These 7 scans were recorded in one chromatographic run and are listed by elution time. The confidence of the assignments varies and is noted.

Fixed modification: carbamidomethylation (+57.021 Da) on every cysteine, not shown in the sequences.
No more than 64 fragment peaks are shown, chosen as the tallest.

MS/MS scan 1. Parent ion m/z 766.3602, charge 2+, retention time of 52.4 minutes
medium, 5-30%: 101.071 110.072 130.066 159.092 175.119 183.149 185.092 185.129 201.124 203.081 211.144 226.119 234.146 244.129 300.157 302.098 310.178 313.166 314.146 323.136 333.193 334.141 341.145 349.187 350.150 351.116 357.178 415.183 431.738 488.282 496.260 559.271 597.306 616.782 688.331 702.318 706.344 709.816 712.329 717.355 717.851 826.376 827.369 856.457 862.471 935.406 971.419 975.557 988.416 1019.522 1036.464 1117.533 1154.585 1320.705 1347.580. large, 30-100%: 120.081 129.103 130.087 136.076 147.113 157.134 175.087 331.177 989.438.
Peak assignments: none
Sequences that fit: no confident match

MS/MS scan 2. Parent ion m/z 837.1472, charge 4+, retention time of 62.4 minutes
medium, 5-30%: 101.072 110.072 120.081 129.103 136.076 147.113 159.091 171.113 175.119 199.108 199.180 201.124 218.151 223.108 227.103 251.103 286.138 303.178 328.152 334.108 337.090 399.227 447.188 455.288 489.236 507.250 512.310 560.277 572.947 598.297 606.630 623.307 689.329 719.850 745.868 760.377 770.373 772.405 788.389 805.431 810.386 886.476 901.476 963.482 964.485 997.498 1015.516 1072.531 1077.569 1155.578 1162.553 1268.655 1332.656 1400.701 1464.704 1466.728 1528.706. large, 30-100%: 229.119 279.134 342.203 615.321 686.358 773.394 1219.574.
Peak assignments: none
Sequences that fit: unknown

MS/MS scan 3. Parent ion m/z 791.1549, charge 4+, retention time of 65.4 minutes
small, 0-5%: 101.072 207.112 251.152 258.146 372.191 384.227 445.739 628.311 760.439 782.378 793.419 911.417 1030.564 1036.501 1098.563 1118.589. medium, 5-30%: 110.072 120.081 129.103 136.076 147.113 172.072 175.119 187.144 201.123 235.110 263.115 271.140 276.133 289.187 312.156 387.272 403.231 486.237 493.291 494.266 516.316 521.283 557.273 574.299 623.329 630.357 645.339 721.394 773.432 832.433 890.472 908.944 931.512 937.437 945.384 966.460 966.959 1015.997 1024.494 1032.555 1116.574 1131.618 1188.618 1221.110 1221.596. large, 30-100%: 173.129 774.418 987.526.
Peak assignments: none
Sequences that fit: no peptide assigned

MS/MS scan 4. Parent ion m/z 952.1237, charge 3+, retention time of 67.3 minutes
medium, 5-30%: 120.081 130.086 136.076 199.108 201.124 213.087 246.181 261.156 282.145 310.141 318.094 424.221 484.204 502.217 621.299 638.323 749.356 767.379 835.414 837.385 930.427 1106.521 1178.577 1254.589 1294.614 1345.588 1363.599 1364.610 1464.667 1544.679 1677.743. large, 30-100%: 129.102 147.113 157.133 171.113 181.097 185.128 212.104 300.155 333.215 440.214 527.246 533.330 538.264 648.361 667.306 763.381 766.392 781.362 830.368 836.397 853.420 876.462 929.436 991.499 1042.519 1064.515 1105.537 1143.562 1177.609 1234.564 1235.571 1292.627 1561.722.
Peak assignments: none
Sequences that fit: none found
Several fragments fit a peptide of similar m/z: ALDSDMQTLVYENYNK, 2+, precursor 952.44. Ions: y1 (147.11) | b2 (185.13) | y2 (261.16) | b3 (300.16) | y3 (424.22) | b5 (502.22) | y4 (538.26) | y5 (667.31) | y6 (830.37) | y7 (929.44) | y8 (1042.52) | y9 (1143.56)

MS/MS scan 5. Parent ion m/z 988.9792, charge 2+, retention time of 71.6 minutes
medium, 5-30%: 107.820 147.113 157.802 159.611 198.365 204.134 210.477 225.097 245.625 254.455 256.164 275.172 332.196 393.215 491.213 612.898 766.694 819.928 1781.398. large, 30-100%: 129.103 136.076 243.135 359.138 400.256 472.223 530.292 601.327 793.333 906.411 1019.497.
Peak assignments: none
Sequences that fit: no confident match

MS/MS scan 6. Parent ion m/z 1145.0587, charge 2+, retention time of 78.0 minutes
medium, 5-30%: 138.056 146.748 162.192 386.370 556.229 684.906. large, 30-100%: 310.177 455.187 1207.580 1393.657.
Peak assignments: y2 (310.18) | int. PNNE (455.19) | y10 (1207.58) | y11 (1393.66)
Sequences that fit: {"ALGTPNNEVWPEVESLQDYK": "weak"}

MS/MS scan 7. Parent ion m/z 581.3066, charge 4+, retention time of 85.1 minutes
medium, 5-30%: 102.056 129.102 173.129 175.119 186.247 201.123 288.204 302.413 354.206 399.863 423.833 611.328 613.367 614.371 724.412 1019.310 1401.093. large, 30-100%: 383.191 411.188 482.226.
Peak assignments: none
Sequences that fit: not identified

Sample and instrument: Biological source: Homo sapiens. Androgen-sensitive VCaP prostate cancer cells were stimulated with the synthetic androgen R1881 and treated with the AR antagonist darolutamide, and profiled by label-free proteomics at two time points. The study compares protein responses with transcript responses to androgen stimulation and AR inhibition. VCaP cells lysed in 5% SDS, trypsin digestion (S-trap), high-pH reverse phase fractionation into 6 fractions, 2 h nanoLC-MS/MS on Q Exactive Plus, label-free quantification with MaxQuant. Conditions of this sample: strain: VCaP; material: prostate cancer cell line. The protease used was trypsin. Acquisition details: instrument Q Exactive Plus, fragmentation HCD.